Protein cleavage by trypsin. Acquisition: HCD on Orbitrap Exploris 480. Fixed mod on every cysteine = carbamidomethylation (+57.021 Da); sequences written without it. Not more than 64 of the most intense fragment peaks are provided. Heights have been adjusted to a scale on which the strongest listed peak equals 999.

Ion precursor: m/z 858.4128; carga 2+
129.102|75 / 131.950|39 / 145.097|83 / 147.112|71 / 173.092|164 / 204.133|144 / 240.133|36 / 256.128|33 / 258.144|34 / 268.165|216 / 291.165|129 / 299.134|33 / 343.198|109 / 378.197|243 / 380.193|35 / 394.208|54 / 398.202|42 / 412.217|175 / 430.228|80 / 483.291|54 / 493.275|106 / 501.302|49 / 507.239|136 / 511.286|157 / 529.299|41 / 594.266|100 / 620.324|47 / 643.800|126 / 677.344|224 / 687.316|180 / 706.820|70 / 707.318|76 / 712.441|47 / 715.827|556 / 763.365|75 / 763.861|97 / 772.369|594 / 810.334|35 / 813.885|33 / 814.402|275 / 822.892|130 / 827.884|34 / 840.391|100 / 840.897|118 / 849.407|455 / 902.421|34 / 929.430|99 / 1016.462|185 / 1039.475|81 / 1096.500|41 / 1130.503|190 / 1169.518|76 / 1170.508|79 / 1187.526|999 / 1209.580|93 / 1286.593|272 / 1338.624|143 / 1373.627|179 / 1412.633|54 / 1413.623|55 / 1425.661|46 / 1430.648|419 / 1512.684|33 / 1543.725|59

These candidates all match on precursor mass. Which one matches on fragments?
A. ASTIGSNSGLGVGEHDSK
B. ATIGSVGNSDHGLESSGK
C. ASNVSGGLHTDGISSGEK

Answer: B
The b and y ion matches total 5 for A, 33 for B and 8 for C.

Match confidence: 99%
Assigned peaks: 147.11 = y1, 204.13 = y2, 291.17 = y3, 378.20 = y4, 507.24 = y5, 620.32 = y6, 677.34 = y7, 814.40 = y8, 929.43 = y9, 1016.46 = y10, 1130.50 = y11, 1187.53 = y12, 594.27 = y12^2, 1286.59 = y13, 643.80 = y13^2, 1373.63 = y14, 687.32 = y14^2, 1430.65 = y15, 715.83 = y15^2, 1543.73 = y16, 772.37 = y16^2, 822.89 = y17^2, 173.09 = b2, 343.20 = b4, 430.23 = b5, 529.30 = b6, 902.42 = b10, 1039.48 = b11, 1096.50 = b12, 1209.58 = b13, 1338.62 = b14, 1425.66 = b15, 1512.68 = b16, 129.10 = y1-18, 1169.52 = y12-18, 1170.51 = y12-17, 1412.63 = y15-18, 1413.62 = y15-17, 706.82 = y15-18^2, 707.32 = y15-17^2, 763.37 = y16-18^2, 763.86 = y16-17^2, 813.89 = y17-18^2, 268.17 = b3-18, 412.22 = b5-18, 511.29 = b6-18, 145.10 = a2, 501.30 = a6, 849.41 = precursor-18^2, 240.13 = IGS-18 internal, 258.14 = IGS internal